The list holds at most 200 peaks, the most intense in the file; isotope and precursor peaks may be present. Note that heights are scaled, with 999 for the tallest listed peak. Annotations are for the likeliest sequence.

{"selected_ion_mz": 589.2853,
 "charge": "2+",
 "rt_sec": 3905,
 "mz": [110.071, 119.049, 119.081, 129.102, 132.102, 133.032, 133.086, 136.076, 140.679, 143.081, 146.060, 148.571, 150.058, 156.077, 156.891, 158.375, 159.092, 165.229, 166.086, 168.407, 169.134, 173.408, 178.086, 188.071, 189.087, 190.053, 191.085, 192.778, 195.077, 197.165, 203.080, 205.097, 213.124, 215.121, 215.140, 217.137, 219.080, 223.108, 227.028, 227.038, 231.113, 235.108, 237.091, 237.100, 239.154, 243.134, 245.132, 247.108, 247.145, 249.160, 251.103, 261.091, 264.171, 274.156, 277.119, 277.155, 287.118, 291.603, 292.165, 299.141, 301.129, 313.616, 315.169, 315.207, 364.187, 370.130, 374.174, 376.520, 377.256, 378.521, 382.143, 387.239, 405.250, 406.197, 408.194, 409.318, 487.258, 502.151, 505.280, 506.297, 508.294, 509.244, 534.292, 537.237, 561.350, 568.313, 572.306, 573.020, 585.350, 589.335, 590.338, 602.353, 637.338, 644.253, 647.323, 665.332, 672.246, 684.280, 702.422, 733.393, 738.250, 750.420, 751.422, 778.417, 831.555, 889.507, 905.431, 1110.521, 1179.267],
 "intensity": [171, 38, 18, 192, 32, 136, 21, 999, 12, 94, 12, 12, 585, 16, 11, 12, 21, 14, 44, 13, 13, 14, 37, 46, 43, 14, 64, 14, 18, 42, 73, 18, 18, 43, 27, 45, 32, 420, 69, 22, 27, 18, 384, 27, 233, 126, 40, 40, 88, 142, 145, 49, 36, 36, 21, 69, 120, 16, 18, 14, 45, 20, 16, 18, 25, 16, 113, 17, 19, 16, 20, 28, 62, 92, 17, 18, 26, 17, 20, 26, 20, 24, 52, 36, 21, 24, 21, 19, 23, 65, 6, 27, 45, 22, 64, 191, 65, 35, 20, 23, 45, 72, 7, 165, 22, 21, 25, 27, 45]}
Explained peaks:
Imm-Y 136.076
y1 150.058
y2-H2O 219.080
y2 237.091
a2 264.171
b2-H2O 274.156
b2 292.165
int(IYS) 364.187
int(LEM) 374.174
a3 377.256
y3-H2O 382.143
b3-H2O 387.239
b3 405.250
int(YLE) 406.197
int(MIY) 408.194
int(LEMI) 487.258
a4 506.297
b4 534.292
int(YLEM) 537.237
a5 637.338
b5-H2O 647.323
b5 665.332
a6 750.420
a6 13C 751.422
b6 778.417
Top hit: KYLEMIYSM
Reliability: near certain
PTMs: none; Elemental formula: C54H84N10O15S2; Calculated monoisotopic mass: 1176.5559 Da; Mass error: +0.1 ppm; Intensity explained: 45%; Protein match: Importin-7 (IPO7, O95373); Position in protein: 713-721; Species: Homo sapiens; Measured neutral mass: 1176.556 Da; Order not fixed by the main ion series: K1-Y2

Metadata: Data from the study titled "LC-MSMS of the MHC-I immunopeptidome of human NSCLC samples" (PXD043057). Source species: Homo sapiens. Which protease was used? None; the peptides were measured undigested. The mass spectrometer was orbitrap.